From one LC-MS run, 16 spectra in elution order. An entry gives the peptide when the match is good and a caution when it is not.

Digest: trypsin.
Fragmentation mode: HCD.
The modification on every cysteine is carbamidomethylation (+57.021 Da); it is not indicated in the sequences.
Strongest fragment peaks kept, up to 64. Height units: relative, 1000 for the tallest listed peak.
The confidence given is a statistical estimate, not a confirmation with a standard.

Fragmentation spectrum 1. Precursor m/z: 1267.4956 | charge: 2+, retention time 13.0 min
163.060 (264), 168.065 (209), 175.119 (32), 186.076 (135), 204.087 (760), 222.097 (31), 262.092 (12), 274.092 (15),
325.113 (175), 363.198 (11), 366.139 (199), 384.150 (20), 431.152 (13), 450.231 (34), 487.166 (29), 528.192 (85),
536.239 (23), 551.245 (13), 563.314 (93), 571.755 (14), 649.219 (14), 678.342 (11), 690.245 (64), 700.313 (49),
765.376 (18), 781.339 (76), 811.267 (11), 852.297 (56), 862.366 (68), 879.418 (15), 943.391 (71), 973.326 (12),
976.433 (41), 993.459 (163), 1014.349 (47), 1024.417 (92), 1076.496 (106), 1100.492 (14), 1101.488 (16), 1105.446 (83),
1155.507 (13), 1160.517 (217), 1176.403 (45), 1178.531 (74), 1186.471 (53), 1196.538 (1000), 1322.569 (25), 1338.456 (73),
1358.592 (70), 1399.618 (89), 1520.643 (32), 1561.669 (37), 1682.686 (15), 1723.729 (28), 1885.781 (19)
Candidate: N[Glycan:HexNAc2Hex7]NSDISSTR
Reliability: 90%
Fragment assignments: y1 at 175.12, y3 at 363.20, y4 at 450.23, y5 at 563.31, y6 at 678.34, y7 at 765.38, y8 at 879.42, b4 at 431.15, ox HexNAc-2H2O at 168.07, ox HexNAc-H2O at 186.08, ox HexNAc at 204.09, ox HexHexNAc at 366.14, ox Hex2HexNAc at 528.19, Y2²⁺ at 700.31, Y3²⁺ at 781.34, Y4²⁺ at 862.37, Y5²⁺ at 943.39, Y0 at 993.46, Y1 at 1196.54, Y2 at 1399.62, Y3 at 1561.67, Y4 at 1723.73, Y5 at 1885.78

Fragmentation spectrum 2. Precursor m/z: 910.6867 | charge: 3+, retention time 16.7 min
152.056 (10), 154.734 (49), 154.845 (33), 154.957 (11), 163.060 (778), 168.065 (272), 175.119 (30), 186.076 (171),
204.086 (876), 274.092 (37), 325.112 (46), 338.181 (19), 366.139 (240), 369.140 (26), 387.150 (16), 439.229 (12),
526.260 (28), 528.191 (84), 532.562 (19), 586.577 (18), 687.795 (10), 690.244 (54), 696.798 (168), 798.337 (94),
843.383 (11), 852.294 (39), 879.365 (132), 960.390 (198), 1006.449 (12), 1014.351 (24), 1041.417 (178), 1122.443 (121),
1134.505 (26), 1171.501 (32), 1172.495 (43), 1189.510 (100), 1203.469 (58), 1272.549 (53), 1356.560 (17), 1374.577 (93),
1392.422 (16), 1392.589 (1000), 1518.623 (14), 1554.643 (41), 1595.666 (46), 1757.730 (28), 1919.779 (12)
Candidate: EEQYN[Glycan:HexNAc2Hex7]STYR
Reliability: 90%
Fragment assignments: y1 at 175.12, y2 at 338.18, y3 at 439.23, y4 at 526.26, b3 at 387.15, b3-H2O at 369.14, ox HexNAc-2H2O at 168.07, ox HexNAc-H2O at 186.08, ox HexNAc at 204.09, ox HexHexNAc at 366.14, ox Hex2HexNAc at 528.19, Y2³⁺ at 532.56, Y3³⁺ at 586.58, Y1²⁺ at 696.80, Y2²⁺ at 798.34, Y3²⁺ at 879.37, Y4²⁺ at 960.39, Y5²⁺ at 1041.42, Y0 at 1189.51, Y1 at 1392.59, Y2 at 1595.67, Y3 at 1757.73, Y4 at 1919.78

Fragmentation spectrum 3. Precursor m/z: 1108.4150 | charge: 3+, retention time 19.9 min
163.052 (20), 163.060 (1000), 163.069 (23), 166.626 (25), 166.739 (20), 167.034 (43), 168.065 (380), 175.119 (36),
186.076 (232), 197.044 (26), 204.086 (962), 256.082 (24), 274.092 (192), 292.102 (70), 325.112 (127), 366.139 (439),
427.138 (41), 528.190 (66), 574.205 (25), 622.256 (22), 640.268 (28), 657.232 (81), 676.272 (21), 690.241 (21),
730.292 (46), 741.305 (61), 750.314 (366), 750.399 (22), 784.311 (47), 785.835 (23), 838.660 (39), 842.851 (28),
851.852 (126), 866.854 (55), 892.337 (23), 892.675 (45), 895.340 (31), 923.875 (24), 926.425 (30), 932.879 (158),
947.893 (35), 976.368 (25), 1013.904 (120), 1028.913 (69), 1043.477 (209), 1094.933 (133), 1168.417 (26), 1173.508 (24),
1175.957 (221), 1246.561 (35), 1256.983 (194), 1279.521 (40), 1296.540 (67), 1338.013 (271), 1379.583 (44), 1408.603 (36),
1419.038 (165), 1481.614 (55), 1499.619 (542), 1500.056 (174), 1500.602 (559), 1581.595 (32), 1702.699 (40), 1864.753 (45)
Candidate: ECHFFNGTER with an N-glycan of about 2027 Da, composition not settled
Reliability: 90%
Fragment assignments: y1 at 175.12, b3 at 427.14, b4 at 574.21, b7 at 892.34, b8-NH3 at 976.37, ox HexNAc-2H2O at 168.07, ox HexNAc-H2O at 186.08, ox HexNAc at 204.09, ox HexHexNAc at 366.14, ox Hex2HexNAc at 528.19, Y3³⁺ at 622.26, Y4³⁺ at 676.27, Y5³⁺ at 730.29, Y1²⁺ at 750.31, Y2²⁺ at 851.85, Y3²⁺ at 932.88, Y4²⁺ at 1013.90, Y5²⁺ at 1094.93, Y0 at 1296.54, Y1 at 1499.62, Y2 at 1702.70, Y3 at 1864.75

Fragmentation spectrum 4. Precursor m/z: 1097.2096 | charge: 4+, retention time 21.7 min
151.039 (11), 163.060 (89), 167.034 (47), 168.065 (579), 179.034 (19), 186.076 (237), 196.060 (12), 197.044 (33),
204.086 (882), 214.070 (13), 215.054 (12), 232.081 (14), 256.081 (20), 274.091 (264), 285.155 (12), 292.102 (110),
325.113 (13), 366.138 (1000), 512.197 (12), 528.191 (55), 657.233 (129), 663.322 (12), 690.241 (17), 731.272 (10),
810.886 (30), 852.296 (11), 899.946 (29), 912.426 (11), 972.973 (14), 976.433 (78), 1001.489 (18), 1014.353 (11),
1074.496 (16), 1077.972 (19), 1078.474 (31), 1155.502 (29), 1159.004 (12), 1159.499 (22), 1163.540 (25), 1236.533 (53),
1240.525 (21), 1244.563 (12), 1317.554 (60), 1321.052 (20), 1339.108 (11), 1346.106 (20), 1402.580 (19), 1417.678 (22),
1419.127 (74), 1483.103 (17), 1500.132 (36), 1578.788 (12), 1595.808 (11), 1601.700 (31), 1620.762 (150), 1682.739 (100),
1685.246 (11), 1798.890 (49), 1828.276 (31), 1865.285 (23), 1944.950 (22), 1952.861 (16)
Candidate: unidentified

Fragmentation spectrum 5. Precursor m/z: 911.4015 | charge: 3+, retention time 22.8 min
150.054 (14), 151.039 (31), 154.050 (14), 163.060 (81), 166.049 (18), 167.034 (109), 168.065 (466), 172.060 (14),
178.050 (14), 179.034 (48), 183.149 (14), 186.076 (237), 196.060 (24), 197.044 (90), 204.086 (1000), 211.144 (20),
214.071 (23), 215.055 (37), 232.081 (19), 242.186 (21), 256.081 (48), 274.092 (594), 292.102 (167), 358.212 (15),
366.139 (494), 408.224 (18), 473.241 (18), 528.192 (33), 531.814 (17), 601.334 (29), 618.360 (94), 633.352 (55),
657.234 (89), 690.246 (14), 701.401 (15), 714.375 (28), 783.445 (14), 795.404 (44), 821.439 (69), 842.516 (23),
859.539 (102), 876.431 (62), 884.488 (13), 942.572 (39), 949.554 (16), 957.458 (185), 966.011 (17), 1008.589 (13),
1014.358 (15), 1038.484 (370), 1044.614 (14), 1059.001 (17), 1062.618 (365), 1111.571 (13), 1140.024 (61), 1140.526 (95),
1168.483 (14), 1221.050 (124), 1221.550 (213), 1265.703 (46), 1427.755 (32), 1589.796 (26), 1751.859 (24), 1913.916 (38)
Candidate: LKPLFN[Glycan:HexNAc3Hex6NeuAc1]K
Reliability: 90%
Fragment assignments: y3 at 408.22, y5 at 618.36, b2 at 242.19, y5-NH3 at 601.33, ox HexNAc-2H2O at 168.07, ox HexNAc-H2O at 186.08, ox HexNAc at 204.09, ox NeuAc-H2O at 274.09, ox NeuAc at 292.10, ox HexHexNAc at 366.14, ox Hex2HexNAc at 528.19, Y1²⁺ at 531.81, Y2²⁺ at 633.35, ox HexHexNAcNeuAc at 657.23, Y3²⁺ at 714.38, Y4²⁺ at 795.40, Y0 at 859.54, Y5²⁺ at 876.43, Y1 at 1062.62, Y2 at 1265.70, Y3 at 1427.76, Y4 at 1589.80, Y5 at 1751.86, internal PL-CO at 183.15, internal PL at 211.14, internal PLF at 358.21

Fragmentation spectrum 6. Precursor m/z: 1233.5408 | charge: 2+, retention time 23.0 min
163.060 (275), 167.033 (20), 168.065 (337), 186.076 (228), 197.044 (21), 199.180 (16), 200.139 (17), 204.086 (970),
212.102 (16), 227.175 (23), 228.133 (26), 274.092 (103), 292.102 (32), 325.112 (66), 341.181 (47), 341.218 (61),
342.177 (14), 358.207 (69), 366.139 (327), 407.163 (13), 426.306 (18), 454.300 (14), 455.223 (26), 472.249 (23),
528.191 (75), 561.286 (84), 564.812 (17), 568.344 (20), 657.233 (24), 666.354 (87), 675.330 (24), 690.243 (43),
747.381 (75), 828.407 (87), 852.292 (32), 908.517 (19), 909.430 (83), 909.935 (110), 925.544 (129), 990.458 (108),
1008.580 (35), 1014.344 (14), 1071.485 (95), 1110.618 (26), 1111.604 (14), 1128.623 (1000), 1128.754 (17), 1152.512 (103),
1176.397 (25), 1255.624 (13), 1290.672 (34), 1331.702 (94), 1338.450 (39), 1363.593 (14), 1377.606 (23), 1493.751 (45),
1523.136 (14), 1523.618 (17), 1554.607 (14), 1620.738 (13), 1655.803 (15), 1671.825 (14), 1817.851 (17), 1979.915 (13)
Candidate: LLNINPNK, glycosylated (about 1541 Da of glycan, composition uncertain)
Reliability: 90%
Fragment assignments: y3 at 358.21, y4 at 472.25, b2 at 227.18, b3 at 341.22, b4 at 454.30, b5 at 568.34, y3-NH3 at 341.18, y4-NH3 at 455.22, a2 at 199.18, a4 at 426.31, ox HexNAc-2H2O at 168.07, ox HexNAc-H2O at 186.08, ox HexNAc at 204.09, ox HexHexNAc at 366.14, ox Hex2HexNAc at 528.19, Y1²⁺ at 564.81, Y2²⁺ at 666.35, Y3²⁺ at 747.38, Y4²⁺ at 828.41, Y5²⁺ at 909.43, Y0 at 925.54, Y1 at 1128.62, Y2 at 1331.70, Y3 at 1493.75, Y4 at 1655.80, Y5 at 1817.85, internal LN-CO at 200.14, internal NP at 212.10, internal LN at 228.13, internal NIN at 342.18, Y5²⁺ iso1 at 909.94

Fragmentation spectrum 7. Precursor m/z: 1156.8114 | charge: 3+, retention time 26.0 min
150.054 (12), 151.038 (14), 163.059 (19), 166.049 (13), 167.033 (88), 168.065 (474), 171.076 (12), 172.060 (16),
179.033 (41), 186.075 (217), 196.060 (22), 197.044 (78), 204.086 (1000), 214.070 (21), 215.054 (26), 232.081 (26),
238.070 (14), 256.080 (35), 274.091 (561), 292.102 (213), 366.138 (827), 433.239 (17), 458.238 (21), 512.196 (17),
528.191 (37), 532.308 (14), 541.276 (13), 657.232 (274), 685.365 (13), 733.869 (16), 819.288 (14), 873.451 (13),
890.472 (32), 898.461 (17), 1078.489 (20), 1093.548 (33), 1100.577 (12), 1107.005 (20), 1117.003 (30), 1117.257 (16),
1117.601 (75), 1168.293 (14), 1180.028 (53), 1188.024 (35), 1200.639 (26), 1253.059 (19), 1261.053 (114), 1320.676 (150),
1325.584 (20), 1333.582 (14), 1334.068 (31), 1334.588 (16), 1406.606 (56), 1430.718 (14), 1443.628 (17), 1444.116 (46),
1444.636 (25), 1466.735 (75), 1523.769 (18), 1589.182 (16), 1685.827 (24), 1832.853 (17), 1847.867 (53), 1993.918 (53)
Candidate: VQPFN[Glycan:HexNAc4Hex5Fuc1NeuAc2]VTQGK
Reliability: 90%
Fragment assignments: y4 at 433.24, y5 at 532.31, y8 at 890.47, b6 at 685.37, y8-NH3 at 873.45, ox HexNAc-2H2O at 168.07, ox HexNAc-H2O at 186.08, ox HexNAc at 204.09, ox NeuAc-H2O at 274.09, ox NeuAc at 292.10, ox HexHexNAc at 366.14, ox HexHexNAcFuc at 512.20, ox Hex2HexNAc at 528.19, ox HexHexNAcNeuAc at 657.23, Y1+Fuc²⁺ at 733.87, Y0 at 1117.60, Y1 at 1320.68, Y1+Fuc at 1466.74, Y2 at 1523.77, Y3 at 1685.83, Y4 at 1847.87, internal PFNV at 458.24

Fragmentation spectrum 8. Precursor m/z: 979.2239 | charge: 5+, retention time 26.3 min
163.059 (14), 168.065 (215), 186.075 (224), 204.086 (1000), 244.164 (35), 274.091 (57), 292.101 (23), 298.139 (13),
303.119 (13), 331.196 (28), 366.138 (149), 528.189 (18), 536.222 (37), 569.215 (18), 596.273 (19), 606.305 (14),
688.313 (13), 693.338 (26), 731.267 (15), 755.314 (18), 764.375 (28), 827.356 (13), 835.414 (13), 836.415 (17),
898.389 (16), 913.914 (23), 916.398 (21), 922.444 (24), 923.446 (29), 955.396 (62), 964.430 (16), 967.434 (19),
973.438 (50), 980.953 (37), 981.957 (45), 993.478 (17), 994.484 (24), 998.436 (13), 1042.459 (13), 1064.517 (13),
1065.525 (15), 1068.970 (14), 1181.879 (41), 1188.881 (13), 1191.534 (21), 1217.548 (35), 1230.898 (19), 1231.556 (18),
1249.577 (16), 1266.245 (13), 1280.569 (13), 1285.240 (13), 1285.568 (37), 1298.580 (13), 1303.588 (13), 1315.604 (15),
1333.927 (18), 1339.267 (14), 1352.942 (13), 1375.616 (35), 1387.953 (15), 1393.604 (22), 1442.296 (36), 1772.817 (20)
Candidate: none found

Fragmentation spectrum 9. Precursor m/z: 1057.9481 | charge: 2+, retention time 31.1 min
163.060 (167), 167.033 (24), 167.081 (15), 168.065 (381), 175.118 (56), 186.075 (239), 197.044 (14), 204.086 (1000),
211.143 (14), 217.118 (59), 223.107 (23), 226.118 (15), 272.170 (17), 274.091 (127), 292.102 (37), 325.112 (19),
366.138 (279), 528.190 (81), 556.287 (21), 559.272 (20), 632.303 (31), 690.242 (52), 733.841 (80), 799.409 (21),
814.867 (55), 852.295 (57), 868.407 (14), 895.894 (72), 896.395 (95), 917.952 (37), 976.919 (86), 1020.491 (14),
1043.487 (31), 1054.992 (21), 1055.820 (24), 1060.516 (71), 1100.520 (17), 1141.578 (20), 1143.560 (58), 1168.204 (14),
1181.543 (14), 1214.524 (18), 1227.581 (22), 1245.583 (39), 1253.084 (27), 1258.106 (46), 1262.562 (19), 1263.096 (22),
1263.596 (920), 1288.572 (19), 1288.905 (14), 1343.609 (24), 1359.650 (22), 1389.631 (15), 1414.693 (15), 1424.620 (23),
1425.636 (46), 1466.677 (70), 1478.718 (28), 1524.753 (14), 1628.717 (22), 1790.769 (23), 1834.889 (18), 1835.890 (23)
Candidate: FNGSVSFFR, glycosylated (about 1054 Da of glycan, composition uncertain)
Reliability: 90%
Fragment assignments: y1 at 175.12, y4 at 556.29, y7 at 799.41, b8-H2O at 868.41, ox HexNAc-2H2O at 168.07, ox HexNAc-H2O at 186.08, ox HexNAc at 204.09, ox HexHexNAc at 366.14, ox Hex2HexNAc at 528.19, Y1²⁺ at 632.30, Y2²⁺ at 733.84, Y3²⁺ at 814.87, Y4²⁺ at 895.89, Y5²⁺ at 976.92, Y0 at 1060.52, Y1 at 1263.60, Y2 at 1466.68, Y3 at 1628.72, Y4 at 1790.77, Y4²⁺ iso1 at 896.40

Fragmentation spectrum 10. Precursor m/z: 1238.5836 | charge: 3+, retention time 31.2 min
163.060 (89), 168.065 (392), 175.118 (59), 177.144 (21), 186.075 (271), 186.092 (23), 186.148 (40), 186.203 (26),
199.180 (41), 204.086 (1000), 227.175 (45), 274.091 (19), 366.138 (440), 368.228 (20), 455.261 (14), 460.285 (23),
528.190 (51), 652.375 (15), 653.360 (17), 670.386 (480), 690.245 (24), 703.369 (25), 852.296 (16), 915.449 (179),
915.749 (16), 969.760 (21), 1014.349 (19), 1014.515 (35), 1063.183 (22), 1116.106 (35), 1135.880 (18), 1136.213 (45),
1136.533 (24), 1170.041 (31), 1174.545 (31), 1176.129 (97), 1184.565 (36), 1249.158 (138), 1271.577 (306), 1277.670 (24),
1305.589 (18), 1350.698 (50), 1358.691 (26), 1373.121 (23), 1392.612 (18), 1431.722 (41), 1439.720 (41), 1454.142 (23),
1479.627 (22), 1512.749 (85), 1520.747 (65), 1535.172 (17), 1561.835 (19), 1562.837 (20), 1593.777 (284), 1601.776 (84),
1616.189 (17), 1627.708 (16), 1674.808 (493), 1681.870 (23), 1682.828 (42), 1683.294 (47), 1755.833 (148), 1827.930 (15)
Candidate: no confident match

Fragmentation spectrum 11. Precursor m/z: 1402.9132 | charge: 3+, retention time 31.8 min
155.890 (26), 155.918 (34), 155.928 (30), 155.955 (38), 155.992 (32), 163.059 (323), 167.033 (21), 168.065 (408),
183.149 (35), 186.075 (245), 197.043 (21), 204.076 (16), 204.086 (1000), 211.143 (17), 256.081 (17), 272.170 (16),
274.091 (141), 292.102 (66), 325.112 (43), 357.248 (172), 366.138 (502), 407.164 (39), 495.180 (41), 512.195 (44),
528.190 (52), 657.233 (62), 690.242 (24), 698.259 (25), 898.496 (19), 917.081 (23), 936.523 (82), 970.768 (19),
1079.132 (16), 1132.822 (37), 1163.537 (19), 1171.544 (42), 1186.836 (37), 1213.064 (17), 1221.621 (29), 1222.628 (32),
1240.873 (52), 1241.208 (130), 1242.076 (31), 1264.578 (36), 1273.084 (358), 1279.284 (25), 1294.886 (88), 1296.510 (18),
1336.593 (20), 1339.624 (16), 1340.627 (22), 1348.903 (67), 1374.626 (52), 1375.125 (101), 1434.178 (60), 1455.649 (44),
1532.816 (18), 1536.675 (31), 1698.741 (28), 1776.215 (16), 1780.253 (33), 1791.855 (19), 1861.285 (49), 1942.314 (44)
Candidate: unassigned

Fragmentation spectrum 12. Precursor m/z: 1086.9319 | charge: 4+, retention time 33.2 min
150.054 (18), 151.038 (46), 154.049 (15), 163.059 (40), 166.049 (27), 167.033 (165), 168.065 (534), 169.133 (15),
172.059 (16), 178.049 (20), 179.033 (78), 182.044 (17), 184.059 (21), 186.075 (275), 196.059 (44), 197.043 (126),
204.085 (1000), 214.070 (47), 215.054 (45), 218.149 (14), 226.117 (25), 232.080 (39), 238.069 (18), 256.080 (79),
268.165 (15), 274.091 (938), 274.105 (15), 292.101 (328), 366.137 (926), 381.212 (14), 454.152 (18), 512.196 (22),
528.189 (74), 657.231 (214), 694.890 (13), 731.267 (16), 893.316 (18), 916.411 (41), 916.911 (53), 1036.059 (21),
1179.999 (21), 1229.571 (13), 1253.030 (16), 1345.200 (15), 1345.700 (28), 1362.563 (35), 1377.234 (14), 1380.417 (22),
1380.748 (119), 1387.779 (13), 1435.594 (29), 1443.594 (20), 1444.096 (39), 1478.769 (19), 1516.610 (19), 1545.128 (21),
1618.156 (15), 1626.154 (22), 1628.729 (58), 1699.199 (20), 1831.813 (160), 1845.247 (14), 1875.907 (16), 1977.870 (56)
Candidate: no confident match

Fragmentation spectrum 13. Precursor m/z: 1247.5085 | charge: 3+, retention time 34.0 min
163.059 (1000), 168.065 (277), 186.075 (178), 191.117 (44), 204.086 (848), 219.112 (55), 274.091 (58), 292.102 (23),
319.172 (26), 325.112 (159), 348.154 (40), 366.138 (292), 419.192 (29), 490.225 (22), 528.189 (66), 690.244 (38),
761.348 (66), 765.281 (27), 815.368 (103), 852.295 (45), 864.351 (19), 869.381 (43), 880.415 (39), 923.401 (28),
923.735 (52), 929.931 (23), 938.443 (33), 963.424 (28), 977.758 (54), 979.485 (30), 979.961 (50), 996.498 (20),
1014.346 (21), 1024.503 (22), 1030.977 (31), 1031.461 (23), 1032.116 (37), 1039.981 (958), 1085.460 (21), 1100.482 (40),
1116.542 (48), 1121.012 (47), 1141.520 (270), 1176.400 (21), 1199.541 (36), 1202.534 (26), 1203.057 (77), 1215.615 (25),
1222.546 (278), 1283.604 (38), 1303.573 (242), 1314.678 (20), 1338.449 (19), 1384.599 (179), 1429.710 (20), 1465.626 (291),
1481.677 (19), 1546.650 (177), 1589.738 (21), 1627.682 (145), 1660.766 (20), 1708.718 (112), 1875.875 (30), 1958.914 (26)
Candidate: FAEAACDVVHVMLNGSR carrying about 1865 Da of N-glycan of unsettled composition
Reliability: 90%
Fragment assignments: y3 at 319.17, b2 at 219.11, b3 at 348.15, b4 at 419.19, b5 at 490.23, b7 at 765.28, b8 at 864.35, b9 at 963.42, b10 at 1100.48, b11 at 1199.54, a2 at 191.12, ox HexNAc-2H2O at 168.07, ox HexNAc-H2O at 186.08, ox HexNAc at 204.09, ox HexHexNAc at 366.14, ox Hex2HexNAc at 528.19, Y2³⁺ at 761.35, Y3³⁺ at 815.37, Y4³⁺ at 869.38, Y5³⁺ at 923.40, Y0²⁺ at 938.44, Y1²⁺ at 1039.98, Y2²⁺ at 1141.52, Y3²⁺ at 1222.55, Y4²⁺ at 1303.57, Y5²⁺ at 1384.60, Y0 at 1875.88, Y5³⁺ iso1 at 923.74

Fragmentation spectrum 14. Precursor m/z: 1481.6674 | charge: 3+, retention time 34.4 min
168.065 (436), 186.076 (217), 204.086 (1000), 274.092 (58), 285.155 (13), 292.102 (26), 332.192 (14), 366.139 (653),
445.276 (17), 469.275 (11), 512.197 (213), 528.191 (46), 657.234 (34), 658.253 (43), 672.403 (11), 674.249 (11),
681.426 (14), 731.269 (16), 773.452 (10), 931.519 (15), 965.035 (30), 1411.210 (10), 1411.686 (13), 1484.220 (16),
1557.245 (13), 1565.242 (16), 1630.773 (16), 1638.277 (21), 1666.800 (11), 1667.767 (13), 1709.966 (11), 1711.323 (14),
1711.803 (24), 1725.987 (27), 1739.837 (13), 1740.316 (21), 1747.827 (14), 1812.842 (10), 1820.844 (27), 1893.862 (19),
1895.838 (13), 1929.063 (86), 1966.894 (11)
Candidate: GLNIALVNGTTGAVLGQK carrying about 2717 Da of N-glycan of unsettled composition
Reliability: 90%
Fragment assignments: y3 at 332.19, y4 at 445.28, y7 at 672.40, y8 at 773.45, y10 at 931.52, b3 at 285.16, b5 at 469.28, b7 at 681.43, ox HexNAc-2H2O at 168.07, ox HexNAc-H2O at 186.08, ox HexNAc at 204.09, ox NeuAc-H2O at 274.09, ox NeuAc at 292.10, ox HexHexNAc at 366.14, ox HexHexNAcFuc at 512.20, ox Hex2HexNAc at 528.19, ox HexHexNAcNeuAc at 657.23, Y1²⁺ at 965.04, Y0 at 1725.99, Y1 at 1929.06

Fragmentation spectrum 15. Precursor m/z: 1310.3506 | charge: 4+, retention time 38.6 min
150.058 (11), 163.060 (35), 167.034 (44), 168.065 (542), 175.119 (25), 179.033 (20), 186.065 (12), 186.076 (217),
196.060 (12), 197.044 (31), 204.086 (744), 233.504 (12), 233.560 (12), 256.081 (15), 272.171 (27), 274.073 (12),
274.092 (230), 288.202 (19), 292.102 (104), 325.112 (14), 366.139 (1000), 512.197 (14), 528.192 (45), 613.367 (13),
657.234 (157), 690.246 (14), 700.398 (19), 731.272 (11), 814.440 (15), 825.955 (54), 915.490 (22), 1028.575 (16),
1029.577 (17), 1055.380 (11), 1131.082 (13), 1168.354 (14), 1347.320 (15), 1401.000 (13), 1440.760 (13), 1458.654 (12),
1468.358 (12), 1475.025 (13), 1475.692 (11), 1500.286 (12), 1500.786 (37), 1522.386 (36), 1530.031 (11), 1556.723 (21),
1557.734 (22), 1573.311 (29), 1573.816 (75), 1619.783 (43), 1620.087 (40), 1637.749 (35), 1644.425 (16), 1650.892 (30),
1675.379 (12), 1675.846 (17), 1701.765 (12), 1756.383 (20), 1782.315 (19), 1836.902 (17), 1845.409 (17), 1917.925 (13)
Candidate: RSNYTPITNVPPEVTVLTNSPVELR, glycosylated (about 2442 Da of glycan, composition uncertain)
Reliability: 90%
Fragment assignments: y1 at 175.12, y2 at 288.20, y5 at 613.37, y6 at 700.40, y7 at 814.44, y8 at 915.49, y9 at 1028.58, y15 at 1650.89, y15²⁺ at 825.96, ox HexNAc-2H2O at 168.07, ox HexNAc-H2O at 186.08, ox HexNAc at 204.09, ox HexHexNAc at 366.14, ox HexHexNAcFuc at 512.20, ox Hex2HexNAc at 528.19, Y1²⁺ at 1500.29, Y1+Fuc²⁺ at 1573.31, y9 iso1 at 1029.58, Y1²⁺ iso1 at 1500.79, Y1+Fuc²⁺ iso1 at 1573.82

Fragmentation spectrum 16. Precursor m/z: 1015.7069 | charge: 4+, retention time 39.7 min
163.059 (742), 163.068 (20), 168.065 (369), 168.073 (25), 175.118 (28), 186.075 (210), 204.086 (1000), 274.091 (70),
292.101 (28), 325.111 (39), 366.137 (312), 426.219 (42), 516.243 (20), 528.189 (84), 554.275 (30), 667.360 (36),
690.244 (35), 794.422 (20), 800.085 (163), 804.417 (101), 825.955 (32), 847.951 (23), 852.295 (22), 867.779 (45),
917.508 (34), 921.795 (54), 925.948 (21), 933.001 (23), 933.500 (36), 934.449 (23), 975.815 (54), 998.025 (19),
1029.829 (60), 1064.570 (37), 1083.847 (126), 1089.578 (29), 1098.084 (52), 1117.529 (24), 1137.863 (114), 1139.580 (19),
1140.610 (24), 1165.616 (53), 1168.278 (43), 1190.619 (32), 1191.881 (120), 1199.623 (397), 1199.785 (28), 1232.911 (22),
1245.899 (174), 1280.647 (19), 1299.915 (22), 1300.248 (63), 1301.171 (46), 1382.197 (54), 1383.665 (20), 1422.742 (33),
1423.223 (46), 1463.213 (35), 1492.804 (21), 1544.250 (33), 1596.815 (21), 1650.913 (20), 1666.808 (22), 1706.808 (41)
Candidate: LGSFEGLVNLTFIHLQHNR carrying about 1865 Da of N-glycan of unsettled composition
Reliability: 90%
Fragment assignments: y1 at 175.12, y3 at 426.22, y4 at 554.28, y5 at 667.36, y6 at 804.42, y7 at 917.51, y8 at 1064.57, y9 at 1165.62, b5-H2O at 516.24, ox HexNAc-2H2O at 168.07, ox HexNAc-H2O at 186.08, ox HexNAc at 204.09, ox HexHexNAc at 366.14, ox Hex2HexNAc at 528.19, Y1³⁺ at 800.09, Y2³⁺ at 867.78, Y3³⁺ at 921.80, Y4³⁺ at 975.82, Y5³⁺ at 1029.83, Y0²⁺ at 1098.08, Y1²⁺ at 1199.62, Y2²⁺ at 1301.17, Y3²⁺ at 1382.20, Y4²⁺ at 1463.21, Y5²⁺ at 1544.25